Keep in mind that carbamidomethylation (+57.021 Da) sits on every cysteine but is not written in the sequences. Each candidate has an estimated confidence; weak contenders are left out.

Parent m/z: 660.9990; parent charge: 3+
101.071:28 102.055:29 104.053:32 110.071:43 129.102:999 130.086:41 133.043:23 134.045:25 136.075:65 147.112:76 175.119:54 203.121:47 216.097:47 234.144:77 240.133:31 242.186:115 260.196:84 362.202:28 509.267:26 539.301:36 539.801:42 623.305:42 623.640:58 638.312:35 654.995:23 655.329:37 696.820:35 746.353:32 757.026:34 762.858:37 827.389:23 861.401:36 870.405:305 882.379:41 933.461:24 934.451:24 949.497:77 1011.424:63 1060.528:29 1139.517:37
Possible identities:
#1 LKSQSGQIKEEDFEQSK (confident, 99%)
Modifications: none
Mass error: -2.4 ppm
Source protein: Transcription factor 20 (TCF20, Q9UGU0)
Protein positions: 921-937
Measured neutral mass: 1979.975 Da
Assigned peaks: [(129.102, "y1-H2O"), (870.405, "y15++"), (242.186, "b2"), (234.144, "y2"), (147.112, "y1"), (1011.424, "y8"), (623.640, "y16+++ 13C"), (623.305, "y16+++"), (130.086, "y1-NH3"), (882.379, "y7"), (762.858, "y13++"), (1139.517, "y9"), (655.329, "precursor-NH3+++"), (861.401, "y15-H2O++"), (638.312, "y5"), (102.055, "immonium E"), (101.071, "immonium Q"), (362.202, "y3"), (934.451, "y16++"), (654.995, "precursor-H2O+++")]

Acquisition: The sample derives from Homo sapiens. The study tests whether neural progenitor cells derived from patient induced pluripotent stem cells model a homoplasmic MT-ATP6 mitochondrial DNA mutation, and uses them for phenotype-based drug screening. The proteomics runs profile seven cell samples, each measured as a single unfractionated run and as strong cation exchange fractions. Conditions of this sample: method: strong cation exchange fractionation; extract: strong cation exchange peptide fraction; fraction: SCX fraction 5. Proteins were proteolysed with trypsin. Fragmentation type: HCD.